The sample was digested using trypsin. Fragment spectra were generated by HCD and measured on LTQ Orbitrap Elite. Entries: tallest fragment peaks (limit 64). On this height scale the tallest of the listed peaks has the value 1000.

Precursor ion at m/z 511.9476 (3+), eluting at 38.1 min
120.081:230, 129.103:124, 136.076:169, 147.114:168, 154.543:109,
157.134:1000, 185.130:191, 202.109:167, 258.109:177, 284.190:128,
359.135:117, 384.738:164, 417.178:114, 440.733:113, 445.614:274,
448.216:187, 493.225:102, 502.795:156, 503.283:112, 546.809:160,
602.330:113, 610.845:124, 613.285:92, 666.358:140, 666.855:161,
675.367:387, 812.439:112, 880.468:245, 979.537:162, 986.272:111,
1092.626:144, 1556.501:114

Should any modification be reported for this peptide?
Nope.

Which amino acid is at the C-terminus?
Lysine, symbol K.

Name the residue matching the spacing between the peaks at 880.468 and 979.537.
With a residue mass of 99.068, valine (V) matches the gap of 99.069.

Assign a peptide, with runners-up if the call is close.
  AIEQLVLDRDSFK: confident, 99%

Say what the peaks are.
Imm-F (120.081), y1-H2O (129.103), y1 (147.114), a2 (157.134), b2 (185.130), y7++ (440.733), y9++ (546.809), y10-NH3++ (602.330), y10++ (610.845), y11-H2O++ (666.358), y11-NH3++ (666.855), y11++ (675.367), y7 (880.468), y8 (979.537), y9 (1092.626)

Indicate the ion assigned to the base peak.
That peak, m/z 157.134, is a2: the first 2 residues (AI), charge 1+, minus CO.

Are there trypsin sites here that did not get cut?
1 missed, following R9.

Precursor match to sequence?
The expected m/z is 511.9472, making the error +0.7 ppm.

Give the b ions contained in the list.
b2.